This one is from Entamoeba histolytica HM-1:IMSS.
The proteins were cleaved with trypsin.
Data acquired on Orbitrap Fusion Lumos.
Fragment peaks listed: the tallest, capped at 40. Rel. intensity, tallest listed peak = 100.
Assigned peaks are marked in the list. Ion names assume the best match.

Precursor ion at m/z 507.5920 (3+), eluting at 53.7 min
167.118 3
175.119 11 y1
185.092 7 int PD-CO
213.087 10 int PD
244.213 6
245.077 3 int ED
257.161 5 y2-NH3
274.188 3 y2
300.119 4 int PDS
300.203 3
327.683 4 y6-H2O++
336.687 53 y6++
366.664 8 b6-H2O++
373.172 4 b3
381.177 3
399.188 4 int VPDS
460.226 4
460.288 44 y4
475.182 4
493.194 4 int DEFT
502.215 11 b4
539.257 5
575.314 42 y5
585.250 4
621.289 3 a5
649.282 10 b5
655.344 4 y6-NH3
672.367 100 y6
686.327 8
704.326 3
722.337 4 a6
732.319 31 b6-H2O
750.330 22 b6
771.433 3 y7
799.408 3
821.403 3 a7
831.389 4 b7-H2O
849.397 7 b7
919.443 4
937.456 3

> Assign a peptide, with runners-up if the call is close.
KEDEFTVPDSVVR
Assignment confidence: 0.99
Not ruled out: none

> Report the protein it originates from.
Sulfotransferase (EHI_140740, C4M3P6), residues 413 to 425.

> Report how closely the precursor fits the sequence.
The mass error is +1.5 ppm, as the calculated m/z is 507.5912.

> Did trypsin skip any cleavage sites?
1: after K1.